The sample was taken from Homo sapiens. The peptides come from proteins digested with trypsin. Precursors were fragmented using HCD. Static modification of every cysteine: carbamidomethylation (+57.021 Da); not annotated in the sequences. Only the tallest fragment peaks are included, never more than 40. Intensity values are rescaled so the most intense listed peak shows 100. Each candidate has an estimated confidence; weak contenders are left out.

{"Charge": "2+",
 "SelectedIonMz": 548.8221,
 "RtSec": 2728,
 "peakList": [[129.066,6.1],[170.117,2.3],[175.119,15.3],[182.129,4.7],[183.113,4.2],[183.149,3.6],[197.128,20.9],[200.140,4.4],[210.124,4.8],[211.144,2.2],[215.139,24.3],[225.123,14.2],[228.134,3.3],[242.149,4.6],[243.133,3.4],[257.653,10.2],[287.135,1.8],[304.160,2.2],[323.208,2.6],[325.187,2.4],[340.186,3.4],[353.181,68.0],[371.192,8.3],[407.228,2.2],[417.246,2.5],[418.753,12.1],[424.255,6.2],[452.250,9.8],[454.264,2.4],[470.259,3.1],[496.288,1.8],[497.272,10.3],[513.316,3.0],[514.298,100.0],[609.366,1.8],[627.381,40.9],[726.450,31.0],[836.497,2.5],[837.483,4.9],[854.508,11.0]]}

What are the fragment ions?
y1 (175.119), y2 (304.160), y3 (417.246), y4 (514.298), y4 2+ (257.653), y5 (627.381), y6 (726.450), y7 (854.508), b2 (243.133), b3 (371.192), b4 (470.259), y2-NH3 (287.135), y4-H2O (496.288), y4-NH3 (497.272), y7-NH3 (837.483), b2-H2O (225.123), b3-H2O (353.181), b4-H2O (452.250), a2 (215.139), internal IP-CO (183.149), internal QV-CO (200.140), internal IP (211.144), internal QV (228.134), internal IQ (242.149), internal PLQ[+0.9840] (340.186)

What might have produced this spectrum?
EIQVIPLQ[+0.9840]R
Assignment confidence: 0.99

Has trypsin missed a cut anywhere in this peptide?
Missed sites: 0.

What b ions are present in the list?
b2, b3 and b4.